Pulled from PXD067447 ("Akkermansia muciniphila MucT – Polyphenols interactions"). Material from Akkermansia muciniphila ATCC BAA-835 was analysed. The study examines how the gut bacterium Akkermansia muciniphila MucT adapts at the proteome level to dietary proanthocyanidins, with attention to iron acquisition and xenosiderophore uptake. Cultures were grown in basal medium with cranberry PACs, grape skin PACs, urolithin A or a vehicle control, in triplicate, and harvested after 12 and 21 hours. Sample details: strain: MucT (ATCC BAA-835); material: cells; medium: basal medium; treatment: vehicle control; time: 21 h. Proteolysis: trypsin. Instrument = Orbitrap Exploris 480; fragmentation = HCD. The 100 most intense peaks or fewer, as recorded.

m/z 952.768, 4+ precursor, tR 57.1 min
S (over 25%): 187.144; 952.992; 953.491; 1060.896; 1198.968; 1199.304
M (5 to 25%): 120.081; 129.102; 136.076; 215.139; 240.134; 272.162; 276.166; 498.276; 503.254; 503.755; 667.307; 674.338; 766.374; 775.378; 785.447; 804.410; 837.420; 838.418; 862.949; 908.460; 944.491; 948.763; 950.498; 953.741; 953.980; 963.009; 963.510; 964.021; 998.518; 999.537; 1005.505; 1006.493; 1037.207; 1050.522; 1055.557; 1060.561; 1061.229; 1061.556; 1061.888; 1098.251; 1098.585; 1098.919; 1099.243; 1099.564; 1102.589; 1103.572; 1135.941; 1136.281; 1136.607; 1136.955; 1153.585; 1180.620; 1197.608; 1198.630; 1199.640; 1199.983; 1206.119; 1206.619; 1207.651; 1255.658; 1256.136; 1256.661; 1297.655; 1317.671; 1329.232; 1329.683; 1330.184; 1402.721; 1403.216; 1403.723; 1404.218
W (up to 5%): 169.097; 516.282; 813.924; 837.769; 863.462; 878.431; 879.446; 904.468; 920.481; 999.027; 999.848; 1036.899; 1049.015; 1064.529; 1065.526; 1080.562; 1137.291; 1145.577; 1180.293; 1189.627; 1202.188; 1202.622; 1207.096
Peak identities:
* 785.447 = y_8+
* 862.949 = y_16++
* 963.009 = y_18++
* 998.518 = y_19++
* 1153.585 = y_21++
* 1036.899 = y_28+++
* 1060.561 = y_29+++
* 1098.251 = y_30+++
* 1198.630 = y_33+++
* 215.139 = b_2+
* 272.162 = b_3+
* 516.282 = b_5+
* 1135.941 = b_31+++
* 129.102 = y_1-H2O+
* 804.410 = y_15-H2O++
* 498.276 = b_5-H2O+
* 187.144 = a_2+
* 120.081 = imm(F)
* 136.076 = imm(Y)
* 963.510 = y_18++ isotope
* 964.021 = y_18++ 2nd isotope
* 999.027 = y_19++ isotope
* 1060.896 = y_29+++ isotope
* 1061.229 = y_29+++ 2nd isotope
* 1061.556 = y_29+++ 3rd isotope
* 1098.585 = y_30+++ isotope
* 1098.919 = y_30+++ 2nd isotope
* 1136.281 = b_31+++ isotope
* 1136.607 = b_31+++ 2nd isotope
* 1198.968 = y_33+++ isotope
* 1199.304 = y_33+++ 2nd isotope
* 1199.640 = y_33+++ 3rd isotope
Sequences that fit:
1) TLGMLIALFERAVSFYASLVNINAYHQPGVEAGKK (confidence 0.90)
Mods: none | Molecular formula: C175H275N45O48S | Theoretical neutral mass: 3807.0182 Da | Share of listed intensity explained: 41% | Order taken from the database: T1-L2, M4-L5, L8-S14, F15-Y16, S18-L19, V20-Q27, P28-E31, A32-K35